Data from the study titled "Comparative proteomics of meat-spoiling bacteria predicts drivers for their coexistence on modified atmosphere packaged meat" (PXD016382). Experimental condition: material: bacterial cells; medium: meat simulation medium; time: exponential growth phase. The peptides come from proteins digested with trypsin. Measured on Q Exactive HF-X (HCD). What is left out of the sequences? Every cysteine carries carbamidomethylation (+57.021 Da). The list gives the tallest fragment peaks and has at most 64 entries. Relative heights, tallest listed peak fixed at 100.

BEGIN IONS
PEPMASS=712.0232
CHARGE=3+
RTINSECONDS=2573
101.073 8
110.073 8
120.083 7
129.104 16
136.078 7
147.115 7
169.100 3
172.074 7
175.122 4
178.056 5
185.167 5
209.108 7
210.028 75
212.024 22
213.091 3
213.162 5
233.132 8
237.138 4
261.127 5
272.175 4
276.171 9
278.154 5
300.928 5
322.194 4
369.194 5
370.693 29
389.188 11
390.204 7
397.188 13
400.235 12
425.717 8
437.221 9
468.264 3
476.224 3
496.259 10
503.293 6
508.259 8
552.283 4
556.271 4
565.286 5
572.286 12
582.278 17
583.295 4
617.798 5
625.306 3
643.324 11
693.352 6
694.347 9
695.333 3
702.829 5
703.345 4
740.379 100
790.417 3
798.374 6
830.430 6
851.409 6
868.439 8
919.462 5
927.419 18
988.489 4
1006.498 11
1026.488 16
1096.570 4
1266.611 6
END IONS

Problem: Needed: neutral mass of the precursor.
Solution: Evaluating 3 × (m/z − 1.00728) gives 2133.048 Da.

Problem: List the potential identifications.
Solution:
* GNETFKLESPYQPAGDQPR (0.99)

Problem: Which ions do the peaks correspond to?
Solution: {"175.122": "y1", "272.175": "y2", "400.235": "y3", "572.286": "y5", "643.324": "y6", "740.379": "y7", "370.693": "y7²⁺", "868.439": "y8", "172.074": "b2", "790.417": "b7", "919.462": "b8", "1006.498": "b9", "552.283": "b10²⁺", "1266.611": "b11", "851.409": "y8-NH3", "425.717": "y8-H2O²⁺", "556.271": "y10-NH3²⁺", "988.489": "b9-H2O", "389.188": "int PYQ", "476.224": "int SPYQ", "101.073": "imm. Q", "120.083": "imm. F", "136.078": "imm. Y"}

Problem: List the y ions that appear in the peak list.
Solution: y1, y2, y3, y5, y6, y7 and y8.